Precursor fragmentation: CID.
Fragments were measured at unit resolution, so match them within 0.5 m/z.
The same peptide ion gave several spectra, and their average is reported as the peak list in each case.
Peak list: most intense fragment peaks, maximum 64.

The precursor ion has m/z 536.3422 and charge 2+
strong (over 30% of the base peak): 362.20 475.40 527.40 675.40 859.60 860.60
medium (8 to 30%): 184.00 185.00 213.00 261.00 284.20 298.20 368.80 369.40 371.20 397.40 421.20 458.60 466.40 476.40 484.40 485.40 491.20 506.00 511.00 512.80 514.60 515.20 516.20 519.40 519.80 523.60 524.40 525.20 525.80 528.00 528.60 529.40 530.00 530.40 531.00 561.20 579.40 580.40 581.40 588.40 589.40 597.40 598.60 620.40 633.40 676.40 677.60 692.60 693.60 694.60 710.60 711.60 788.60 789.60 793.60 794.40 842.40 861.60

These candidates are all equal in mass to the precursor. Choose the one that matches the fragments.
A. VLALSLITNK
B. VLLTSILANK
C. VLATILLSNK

The peptide is VLALSLITNK (A). Matches among the b and y ions: 13 for A, 4 for B and 5 for C.

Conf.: very high
Interpreted peaks:
  284.20 b3+
  362.20 y3+
  397.40 b4+
  475.40 y4+
  476.40 y4+ isotope
  484.40 b5+
  527.40 p-H2O++
  579.40 b6-H2O+
  588.40 y5+
  589.40 y5+ isotope
  597.40 b6+
  598.60 b6+ isotope
  675.40 y6+
  676.40 y6+ isotope
  710.60 b7+
  711.60 b7+ isotope
  788.60 y7+
  789.60 y7+ isotope
  859.60 y8+
  860.60 y8+ isotope